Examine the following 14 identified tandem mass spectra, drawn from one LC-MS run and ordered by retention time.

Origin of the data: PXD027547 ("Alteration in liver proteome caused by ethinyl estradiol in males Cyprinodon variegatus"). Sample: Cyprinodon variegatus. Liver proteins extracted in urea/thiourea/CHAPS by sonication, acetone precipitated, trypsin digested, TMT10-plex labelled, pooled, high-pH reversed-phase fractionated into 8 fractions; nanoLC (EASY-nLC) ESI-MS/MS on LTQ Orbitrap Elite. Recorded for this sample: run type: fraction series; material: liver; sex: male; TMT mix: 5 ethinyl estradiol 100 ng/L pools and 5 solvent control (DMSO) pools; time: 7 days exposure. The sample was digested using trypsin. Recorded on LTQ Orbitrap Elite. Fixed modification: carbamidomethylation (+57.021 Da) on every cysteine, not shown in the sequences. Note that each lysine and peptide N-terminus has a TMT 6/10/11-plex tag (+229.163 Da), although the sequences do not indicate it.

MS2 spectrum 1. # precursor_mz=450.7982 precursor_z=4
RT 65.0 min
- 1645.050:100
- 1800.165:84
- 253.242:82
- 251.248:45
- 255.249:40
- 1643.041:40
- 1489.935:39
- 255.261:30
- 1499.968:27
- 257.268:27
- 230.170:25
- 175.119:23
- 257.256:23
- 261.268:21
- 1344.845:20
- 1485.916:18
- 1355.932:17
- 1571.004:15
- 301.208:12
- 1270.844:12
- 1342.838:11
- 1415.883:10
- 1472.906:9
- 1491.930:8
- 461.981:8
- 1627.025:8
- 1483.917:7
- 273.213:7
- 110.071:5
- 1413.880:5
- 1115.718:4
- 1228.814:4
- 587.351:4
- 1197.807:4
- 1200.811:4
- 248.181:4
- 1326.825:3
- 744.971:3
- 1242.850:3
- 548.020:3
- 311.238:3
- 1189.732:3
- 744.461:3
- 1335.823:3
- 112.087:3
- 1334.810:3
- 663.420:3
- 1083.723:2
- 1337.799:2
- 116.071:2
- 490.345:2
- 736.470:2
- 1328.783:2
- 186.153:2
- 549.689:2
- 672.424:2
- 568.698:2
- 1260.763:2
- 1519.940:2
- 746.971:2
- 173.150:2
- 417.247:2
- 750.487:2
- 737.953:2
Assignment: APTKKGILER
P(correct): 90%
Formula: C73[13C]12H149N18[15N]3O20
Theoretical neutral mass: 1799.1601 Da
Precursor mass error: +2.0 ppm
Explained intensity: 24%
Bond coverage: 5 of 9
Measured neutral mass: 1799.164 Da
Assignments: imm. R-NH3 112.09; y1 175.12; whole tag 230.17; a1 273.21; b1 301.21; y3 417.25; b7³⁺ 461.98; y5 587.35; y9²⁺ 750.49; a6 1242.85; b6 1270.84; y9 1499.97; prec 1800.17

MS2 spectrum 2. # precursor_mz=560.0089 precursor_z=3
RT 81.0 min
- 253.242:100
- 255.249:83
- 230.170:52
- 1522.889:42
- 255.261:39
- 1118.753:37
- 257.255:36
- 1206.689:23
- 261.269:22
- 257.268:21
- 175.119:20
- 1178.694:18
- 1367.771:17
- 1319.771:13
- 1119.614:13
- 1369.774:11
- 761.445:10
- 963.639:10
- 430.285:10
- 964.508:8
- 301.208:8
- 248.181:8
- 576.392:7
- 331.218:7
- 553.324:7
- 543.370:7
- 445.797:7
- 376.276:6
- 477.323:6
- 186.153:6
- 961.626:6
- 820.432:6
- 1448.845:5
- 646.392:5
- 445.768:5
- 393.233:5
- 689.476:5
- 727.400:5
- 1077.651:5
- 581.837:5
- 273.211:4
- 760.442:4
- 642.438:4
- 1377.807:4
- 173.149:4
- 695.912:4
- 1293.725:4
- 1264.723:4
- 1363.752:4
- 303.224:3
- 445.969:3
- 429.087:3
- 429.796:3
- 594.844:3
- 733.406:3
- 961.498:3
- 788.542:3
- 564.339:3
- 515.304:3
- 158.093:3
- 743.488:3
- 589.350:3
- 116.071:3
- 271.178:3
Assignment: ALSKSCTIAIR
P(correct): 90%
Formula: C67[13C]8H134N18[15N]2O20S
Theoretical neutral mass: 1677.0013 Da
Precursor mass error: +2.1 ppm
Explained intensity: 24%
Bond coverage: 10 of 10
Measured neutral mass: 1677.005 Da
Assignments: y1-NH3 158.09; y1 175.12; whole tag 230.17; y2-NH3 271.18; a1 273.21; b1 301.21; y8³⁺ 393.23; b4²⁺ 429.80; b6²⁺ 553.32; y8²⁺ 589.35; b7-H2O²⁺ 594.84; b9²⁺ 695.91; y6 733.41; y7 820.43; a7 1178.69; b7 1206.69; y9 1264.72; b8 1319.77; y10 1377.81

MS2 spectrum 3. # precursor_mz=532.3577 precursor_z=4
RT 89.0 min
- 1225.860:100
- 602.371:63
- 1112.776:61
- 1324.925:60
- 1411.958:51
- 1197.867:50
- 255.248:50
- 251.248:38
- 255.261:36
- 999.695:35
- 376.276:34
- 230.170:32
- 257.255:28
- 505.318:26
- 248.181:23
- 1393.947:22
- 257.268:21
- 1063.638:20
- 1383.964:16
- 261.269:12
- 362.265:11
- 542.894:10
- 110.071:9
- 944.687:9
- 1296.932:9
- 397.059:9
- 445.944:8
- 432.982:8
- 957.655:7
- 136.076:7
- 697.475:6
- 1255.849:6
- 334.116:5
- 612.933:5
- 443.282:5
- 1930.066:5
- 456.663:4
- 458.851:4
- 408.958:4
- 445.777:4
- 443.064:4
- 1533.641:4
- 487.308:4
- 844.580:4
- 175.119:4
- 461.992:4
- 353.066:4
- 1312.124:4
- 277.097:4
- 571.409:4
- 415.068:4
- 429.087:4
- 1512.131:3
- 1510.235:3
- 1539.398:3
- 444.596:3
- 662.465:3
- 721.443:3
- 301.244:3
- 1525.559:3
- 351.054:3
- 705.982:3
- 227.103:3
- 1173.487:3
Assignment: KKPALVSLPEK
P(correct): 99%
Formula: C88[13C]16H180N18[15N]4O23
Theoretical neutral mass: 2125.4010 Da
Precursor mass error: +0.3 ppm
Explained intensity: 55%
Bond coverage: 8 of 10
Measured neutral mass: 2125.402 Da
Assignments: internal-PE 227.10; whole tag 230.17; y1 376.28; y2-H2O 487.31; y2 505.32; y3 602.37; b7-H2O²⁺ 697.48; b2 944.69; b4 1112.78; a5 1197.87; b5 1225.86; a6 1296.93; b6 1324.93; a7 1383.96; b7-H2O 1393.95; b7 1411.96

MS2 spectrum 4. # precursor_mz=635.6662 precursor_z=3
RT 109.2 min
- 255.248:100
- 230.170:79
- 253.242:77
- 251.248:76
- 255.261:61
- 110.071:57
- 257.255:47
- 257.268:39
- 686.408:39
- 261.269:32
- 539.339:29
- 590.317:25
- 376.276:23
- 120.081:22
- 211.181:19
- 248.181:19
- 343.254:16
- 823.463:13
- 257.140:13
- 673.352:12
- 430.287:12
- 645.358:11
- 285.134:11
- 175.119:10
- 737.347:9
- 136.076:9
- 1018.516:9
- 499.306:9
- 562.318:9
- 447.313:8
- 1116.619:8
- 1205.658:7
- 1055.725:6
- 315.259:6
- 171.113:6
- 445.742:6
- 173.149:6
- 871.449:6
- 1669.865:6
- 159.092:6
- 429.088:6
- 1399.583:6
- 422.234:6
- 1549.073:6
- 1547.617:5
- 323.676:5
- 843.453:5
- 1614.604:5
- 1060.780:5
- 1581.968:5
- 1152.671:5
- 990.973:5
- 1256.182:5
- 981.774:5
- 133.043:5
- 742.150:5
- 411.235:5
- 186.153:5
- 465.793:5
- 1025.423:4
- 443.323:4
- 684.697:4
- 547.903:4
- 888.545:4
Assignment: ISCM[+15.9949]PTFHFYK
P(correct): 99%
Formula: C83[13C]8H135N17[15N]2O21S2
Theoretical neutral mass: 1903.9730 Da
Precursor mass error: +2.0 ppm
Explained intensity: 35%
Bond coverage: 8 of 10
Measured neutral mass: 1903.977 Da
Assignments: imm. H 110.07; imm. F 120.08; imm. C(cam) 133.04; imm. Y 136.08; whole tag 230.17; a1 315.26; b1 343.25; y1 376.28; b2 430.29; y2 539.34; a3 562.32; b3 590.32; b4-CH4SO 673.35; y3 686.41; b4 737.35; y4 823.46; b6-CH4SO 871.45; b7-CH4SO 1018.52

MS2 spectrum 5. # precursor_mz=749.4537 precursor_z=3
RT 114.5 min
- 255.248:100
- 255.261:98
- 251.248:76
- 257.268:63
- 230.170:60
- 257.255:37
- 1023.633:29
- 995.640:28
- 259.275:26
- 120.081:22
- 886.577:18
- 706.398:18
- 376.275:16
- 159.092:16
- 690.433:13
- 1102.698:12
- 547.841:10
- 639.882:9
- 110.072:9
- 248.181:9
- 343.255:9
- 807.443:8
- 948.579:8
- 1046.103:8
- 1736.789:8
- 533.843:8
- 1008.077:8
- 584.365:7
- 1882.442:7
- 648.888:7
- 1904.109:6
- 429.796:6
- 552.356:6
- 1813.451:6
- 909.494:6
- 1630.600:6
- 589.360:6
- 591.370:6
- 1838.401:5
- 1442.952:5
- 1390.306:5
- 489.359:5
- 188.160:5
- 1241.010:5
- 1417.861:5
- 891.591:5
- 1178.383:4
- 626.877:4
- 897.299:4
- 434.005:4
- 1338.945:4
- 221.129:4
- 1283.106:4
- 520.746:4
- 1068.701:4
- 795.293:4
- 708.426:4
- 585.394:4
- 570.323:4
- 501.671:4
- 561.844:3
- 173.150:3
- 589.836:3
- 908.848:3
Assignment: GKLEHATTFLSNLK
P(correct): 99%
Formula: C94[13C]12H175N22[15N]3O27
Theoretical neutral mass: 2245.3403 Da
Precursor mass error: -0.5 ppm
Explained intensity: 26%
Bond coverage: 7 of 13
Measured neutral mass: 2245.339 Da
Assignments: imm. H 110.07; imm. F 120.08; whole tag 230.17; y1 376.28; y2 489.36; b6²⁺ 547.84; y3-H2O 585.39; b7-H2O²⁺ 589.36; b8-H2O²⁺ 639.88; b8²⁺ 648.89; y4 690.43; b4 886.58; a5 995.64; b5 1023.63

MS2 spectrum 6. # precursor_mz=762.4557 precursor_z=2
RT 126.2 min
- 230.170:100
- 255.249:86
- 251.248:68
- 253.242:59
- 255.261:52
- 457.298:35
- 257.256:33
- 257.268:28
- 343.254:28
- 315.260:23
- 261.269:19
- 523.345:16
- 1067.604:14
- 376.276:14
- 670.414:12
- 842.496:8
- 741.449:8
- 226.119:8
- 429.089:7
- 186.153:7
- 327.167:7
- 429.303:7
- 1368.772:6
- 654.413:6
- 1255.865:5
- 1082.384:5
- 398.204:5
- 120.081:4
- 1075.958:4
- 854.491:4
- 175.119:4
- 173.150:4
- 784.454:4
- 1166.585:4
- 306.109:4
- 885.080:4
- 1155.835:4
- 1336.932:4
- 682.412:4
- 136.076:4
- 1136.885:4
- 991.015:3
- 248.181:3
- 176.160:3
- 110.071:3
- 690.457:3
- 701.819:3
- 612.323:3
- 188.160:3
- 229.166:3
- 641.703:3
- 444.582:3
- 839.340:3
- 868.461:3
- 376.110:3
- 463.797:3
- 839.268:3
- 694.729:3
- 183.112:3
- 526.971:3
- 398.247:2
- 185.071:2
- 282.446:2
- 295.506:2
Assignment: LNPQTAFFK
P(correct): 99%
Formula: C67[13C]8H116N14[15N]2O17
Theoretical neutral mass: 1522.8913 Da
Precursor mass error: +3.6 ppm
Explained intensity: 37%
Bond coverage: 7 of 8
Measured neutral mass: 1522.897 Da
Assignments: imm. F 120.08; whole tag 230.17; a1 315.26; internal-PQT 327.17; b1 343.25; y1 376.28; internal-PQTA 398.20; a2 429.30; b2 457.30; y2 523.35; a4 654.41; y3 670.41; b4 682.41; y4 741.45; y5 842.50; b6 854.49; y7 1067.60

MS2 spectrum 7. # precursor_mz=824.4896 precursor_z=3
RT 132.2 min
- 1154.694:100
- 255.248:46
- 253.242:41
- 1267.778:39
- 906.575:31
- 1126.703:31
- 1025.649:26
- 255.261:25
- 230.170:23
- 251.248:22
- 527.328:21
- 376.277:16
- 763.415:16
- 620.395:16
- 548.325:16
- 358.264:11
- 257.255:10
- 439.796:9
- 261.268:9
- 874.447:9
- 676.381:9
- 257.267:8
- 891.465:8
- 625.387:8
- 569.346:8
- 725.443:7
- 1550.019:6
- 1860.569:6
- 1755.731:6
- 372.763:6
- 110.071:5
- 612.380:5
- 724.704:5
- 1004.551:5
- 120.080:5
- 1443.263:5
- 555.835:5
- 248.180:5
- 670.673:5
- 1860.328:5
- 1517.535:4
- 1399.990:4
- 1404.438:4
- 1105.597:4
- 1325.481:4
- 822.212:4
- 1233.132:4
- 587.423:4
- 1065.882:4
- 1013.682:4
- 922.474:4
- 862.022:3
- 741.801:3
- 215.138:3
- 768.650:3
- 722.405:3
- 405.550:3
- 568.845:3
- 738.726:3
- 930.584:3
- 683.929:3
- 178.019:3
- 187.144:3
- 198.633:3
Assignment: KGVYFTLVTLQSQGDK
P(correct): 99%
Formula: C105[13C]12H190N23[15N]3O31
Theoretical neutral mass: 2470.4404 Da
Precursor mass error: +2.7 ppm
Explained intensity: 53%
Bond coverage: 12 of 15
Measured neutral mass: 2470.447 Da
Assignments: imm. F 120.08; internal-TL-CO 187.14; internal-TL 215.14; whole tag 230.17; y1-H2O 358.26; y1 376.28; b5²⁺ 527.33; y3 548.33; b6-H2O²⁺ 568.85; b6-NH3²⁺ 569.35; b1 587.42; b7-H2O²⁺ 625.39; y4 676.38; b8²⁺ 683.93; b9-H2O²⁺ 725.44; y5 763.42; y6-NH3 874.45; y6 891.47; b4 906.58; y7 1004.55; y8 1105.60; a6 1126.70; b6 1154.69; b7 1267.78

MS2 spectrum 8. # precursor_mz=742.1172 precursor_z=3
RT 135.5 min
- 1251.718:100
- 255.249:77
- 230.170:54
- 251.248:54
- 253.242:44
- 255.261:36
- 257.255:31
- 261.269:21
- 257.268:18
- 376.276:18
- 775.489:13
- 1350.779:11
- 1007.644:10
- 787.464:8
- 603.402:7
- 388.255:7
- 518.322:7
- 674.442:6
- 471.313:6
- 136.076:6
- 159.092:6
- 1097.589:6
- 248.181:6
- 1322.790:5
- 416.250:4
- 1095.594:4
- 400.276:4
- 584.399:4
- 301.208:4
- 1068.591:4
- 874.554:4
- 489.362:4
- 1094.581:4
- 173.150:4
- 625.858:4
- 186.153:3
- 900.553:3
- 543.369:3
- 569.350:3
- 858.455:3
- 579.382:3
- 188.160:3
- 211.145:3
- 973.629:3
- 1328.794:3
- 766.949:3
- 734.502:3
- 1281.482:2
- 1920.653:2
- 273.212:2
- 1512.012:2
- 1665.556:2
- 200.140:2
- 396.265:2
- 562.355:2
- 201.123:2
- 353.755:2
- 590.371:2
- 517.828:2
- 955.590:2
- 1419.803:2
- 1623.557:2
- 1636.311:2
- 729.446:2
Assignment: FKGPFTDVVTANLK
P(correct): 99%
Formula: C96[13C]12H173N20[15N]3O26
Theoretical neutral mass: 2223.3236 Da
Precursor mass error: +2.8 ppm
Explained intensity: 37%
Bond coverage: 10 of 13
Measured neutral mass: 2223.330 Da
Assignments: whole tag 230.17; y1 376.28; y5²⁺ 388.26; b3²⁺ 396.27; y2 489.36; b5²⁺ 518.32; y3 603.40; y4 674.44; b2 734.50; b10-H2O²⁺ 766.95; y5 775.49; y6 874.55; y7 973.63; b7 1251.72; a8 1322.79; b8 1350.78

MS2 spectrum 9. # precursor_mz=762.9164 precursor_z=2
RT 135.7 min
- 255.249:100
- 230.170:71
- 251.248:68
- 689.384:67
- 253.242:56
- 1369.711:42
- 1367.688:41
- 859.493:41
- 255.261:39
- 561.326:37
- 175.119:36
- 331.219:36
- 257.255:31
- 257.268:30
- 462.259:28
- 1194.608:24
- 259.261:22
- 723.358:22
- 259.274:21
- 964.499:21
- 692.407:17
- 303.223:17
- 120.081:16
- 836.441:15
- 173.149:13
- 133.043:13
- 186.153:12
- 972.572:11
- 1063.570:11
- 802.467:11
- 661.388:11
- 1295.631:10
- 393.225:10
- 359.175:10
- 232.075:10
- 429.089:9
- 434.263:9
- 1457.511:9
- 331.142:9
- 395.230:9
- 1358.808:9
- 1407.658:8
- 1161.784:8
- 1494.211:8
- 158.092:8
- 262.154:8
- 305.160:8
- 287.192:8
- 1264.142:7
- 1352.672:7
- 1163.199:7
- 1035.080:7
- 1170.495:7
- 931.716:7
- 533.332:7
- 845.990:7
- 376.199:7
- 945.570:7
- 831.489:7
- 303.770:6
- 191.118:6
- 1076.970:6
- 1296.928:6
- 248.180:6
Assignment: TMVQLGICAFR
P(correct): 99%
Formula: C64[13C]4H114N17[15N]O17S2
Theoretical neutral mass: 1523.8155 Da
Precursor mass error: +1.8 ppm
Explained intensity: 45%
Bond coverage: 9 of 10
Measured neutral mass: 1523.818 Da
Assignments: imm. F 120.08; imm. C(cam) 133.04; y1-NH3 158.09; y1 175.12; whole tag 230.17; a1 303.22; y2-NH3 305.16; internal-GIC 331.14; b1 331.22; internal-MVQ 359.18; y3-NH3 376.20; y3 393.23; a2 434.26; b2 462.26; a3 533.33; b3 561.33; a4 661.39; b4 689.38; y6 723.36; b5 802.47; a6 831.49; y7 836.44; b6 859.49; y8 964.50; b7 972.57; y9 1063.57; y10 1194.61

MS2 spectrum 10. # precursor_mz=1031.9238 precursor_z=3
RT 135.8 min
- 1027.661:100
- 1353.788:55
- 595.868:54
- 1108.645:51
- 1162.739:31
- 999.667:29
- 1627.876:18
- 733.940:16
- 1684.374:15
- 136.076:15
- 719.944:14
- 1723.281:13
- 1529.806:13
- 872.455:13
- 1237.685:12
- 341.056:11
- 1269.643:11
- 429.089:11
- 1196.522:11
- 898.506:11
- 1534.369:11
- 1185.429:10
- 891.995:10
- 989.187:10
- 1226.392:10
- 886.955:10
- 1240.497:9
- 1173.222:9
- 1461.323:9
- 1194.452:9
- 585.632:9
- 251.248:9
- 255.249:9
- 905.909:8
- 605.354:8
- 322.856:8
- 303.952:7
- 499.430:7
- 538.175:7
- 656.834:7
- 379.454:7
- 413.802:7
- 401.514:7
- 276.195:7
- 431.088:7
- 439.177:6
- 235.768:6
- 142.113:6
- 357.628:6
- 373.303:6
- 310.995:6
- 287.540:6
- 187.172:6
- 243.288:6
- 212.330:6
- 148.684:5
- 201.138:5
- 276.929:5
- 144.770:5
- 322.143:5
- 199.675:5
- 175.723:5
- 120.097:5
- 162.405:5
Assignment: KLAQQYYLVYQEPIPTGQLVQR
P(correct): 90%
Formula: C138[13C]8H231N33[15N]2O38
Theoretical neutral mass: 3092.7428 Da
Precursor mass error: +2.2 ppm
Explained intensity: 44%
Bond coverage: 7 of 21
Measured neutral mass: 3092.750 Da
Assignments: imm. Y 136.08; b6²⁺ 595.87; b8²⁺ 733.94; y8 898.51; a5 999.67; b5 1027.66; y10 1108.65; y11 1237.69; b7 1353.79; y14 1627.88

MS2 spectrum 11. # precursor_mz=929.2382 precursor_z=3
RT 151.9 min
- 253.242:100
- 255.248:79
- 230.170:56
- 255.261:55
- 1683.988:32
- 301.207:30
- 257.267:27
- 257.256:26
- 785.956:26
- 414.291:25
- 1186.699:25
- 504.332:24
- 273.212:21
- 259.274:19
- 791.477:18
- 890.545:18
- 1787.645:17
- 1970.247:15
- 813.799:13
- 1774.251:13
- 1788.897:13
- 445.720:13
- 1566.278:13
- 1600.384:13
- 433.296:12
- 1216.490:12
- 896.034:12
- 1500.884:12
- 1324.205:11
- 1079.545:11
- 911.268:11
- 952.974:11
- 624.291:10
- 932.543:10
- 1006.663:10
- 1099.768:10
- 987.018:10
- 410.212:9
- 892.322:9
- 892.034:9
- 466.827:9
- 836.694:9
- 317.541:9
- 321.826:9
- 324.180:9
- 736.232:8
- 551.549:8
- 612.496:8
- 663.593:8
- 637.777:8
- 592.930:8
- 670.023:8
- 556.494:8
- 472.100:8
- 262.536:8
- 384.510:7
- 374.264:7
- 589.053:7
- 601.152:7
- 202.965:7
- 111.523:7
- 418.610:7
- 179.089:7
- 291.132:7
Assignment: ALPTLEQSKGSLVIVSSIAGK
P(correct): 90%
Formula: C117[13C]12H224N27[15N]3O36
Theoretical neutral mass: 2784.6933 Da
Precursor mass error: -0.2 ppm
Explained intensity: 28%
Bond coverage: 9 of 20
Measured neutral mass: 2784.693 Da
Assignments: whole tag 230.17; a1 273.21; b1 301.21; b2 414.29; y2 433.30; y3 504.33; b11²⁺ 785.96; y6 791.48; y7 890.55; b13²⁺ 892.03; y19²⁺ 1186.70; b12 1683.99

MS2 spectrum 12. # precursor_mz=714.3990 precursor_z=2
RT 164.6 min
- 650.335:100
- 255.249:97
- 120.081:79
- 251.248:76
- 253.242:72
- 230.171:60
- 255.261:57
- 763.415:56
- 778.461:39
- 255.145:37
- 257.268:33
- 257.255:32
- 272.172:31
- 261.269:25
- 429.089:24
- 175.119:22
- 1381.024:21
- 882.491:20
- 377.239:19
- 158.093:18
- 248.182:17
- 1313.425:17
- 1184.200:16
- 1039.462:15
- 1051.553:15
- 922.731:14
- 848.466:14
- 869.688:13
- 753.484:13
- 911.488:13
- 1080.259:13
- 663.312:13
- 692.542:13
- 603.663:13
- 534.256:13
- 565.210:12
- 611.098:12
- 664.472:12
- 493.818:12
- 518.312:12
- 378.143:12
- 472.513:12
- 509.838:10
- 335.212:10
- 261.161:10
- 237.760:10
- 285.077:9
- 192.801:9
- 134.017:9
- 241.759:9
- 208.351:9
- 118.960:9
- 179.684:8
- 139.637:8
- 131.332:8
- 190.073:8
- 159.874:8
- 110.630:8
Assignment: FSADLFFVPR
P(correct): 99%
Formula: C67[13C]4H103N14[15N]O16
Theoretical neutral mass: 1426.7812 Da
Precursor mass error: +1.6 ppm
Explained intensity: 36%
Bond coverage: 6 of 9
Measured neutral mass: 1426.783 Da
Assignments: imm. F 120.08; y1-NH3 158.09; y1 175.12; whole tag 230.17; y2-NH3 255.15; y2 272.17; b1 377.24; y4 518.31; b4 650.34; b5 763.42; y6 778.46; y9 1051.55

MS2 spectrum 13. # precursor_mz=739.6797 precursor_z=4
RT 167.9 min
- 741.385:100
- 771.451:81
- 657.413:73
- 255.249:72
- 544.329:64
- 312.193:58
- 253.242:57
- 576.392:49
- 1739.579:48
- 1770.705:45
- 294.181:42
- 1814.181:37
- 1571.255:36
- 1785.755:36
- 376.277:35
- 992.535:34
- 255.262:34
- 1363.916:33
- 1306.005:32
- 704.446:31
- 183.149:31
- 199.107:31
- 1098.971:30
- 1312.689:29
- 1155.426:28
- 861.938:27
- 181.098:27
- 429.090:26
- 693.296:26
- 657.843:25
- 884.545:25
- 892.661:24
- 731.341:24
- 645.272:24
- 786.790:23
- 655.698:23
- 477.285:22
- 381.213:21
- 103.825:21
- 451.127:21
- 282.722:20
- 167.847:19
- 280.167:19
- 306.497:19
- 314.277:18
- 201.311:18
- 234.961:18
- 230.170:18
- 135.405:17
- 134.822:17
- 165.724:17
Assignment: VQSLNLSAPLTVLPTVTCQQSIK
P(correct): 90%
Formula: C125[13C]8H229N31[15N]2O39S
Theoretical neutral mass: 2954.6880 Da
Precursor mass error: +0.6 ppm
Explained intensity: 30%
Bond coverage: 8 of 22
Measured neutral mass: 2954.690 Da
Assignments: whole tag 230.17; internal-PLT-H2O 294.18; internal-PLT 312.19; y1 376.28; b3 544.33; y3 576.39; b4 657.41; y4 704.45; b5 771.45; b6 884.55; y6 992.54

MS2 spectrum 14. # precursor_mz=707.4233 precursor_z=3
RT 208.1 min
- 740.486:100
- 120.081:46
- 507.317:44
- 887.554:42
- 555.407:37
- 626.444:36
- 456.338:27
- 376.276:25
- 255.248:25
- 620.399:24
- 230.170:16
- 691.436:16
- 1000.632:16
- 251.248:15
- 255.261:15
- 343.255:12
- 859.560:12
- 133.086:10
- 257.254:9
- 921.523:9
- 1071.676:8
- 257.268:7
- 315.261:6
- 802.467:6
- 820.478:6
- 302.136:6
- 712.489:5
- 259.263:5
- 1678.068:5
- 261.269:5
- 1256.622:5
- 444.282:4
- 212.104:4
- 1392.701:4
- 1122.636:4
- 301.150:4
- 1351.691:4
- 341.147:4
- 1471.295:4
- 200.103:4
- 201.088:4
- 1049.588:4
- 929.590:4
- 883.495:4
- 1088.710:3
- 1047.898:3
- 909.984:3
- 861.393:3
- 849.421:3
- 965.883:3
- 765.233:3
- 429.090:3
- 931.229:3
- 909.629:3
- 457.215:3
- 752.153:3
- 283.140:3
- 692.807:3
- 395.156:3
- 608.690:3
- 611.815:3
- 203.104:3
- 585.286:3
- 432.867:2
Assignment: ILVANFLAQTEALMK
P(correct): 99%
Formula: C92[13C]8H168N20[15N]2O25S
Theoretical neutral mass: 2119.2481 Da
Precursor mass error: -0.0 ppm
Explained intensity: 73%
Bond coverage: 14 of 14
Measured neutral mass: 2119.248 Da
Assignments: imm. F 120.08; internal-AQ 200.10; internal-EA 201.09; whole tag 230.17; internal-AQT-H2O 283.14; internal-AQT 301.15; internal-TEA 302.14; a1 315.26; b1 343.26; y1 376.28; b2 456.34; y2 507.32; b3 555.41; y3 620.40; b4 626.44; y4 691.44; a5 712.49; b5 740.49; y5-H2O 802.47; y5 820.48; a6 859.56; b6 887.55; y6 921.52; b7 1000.63; y7 1049.59; b8 1071.68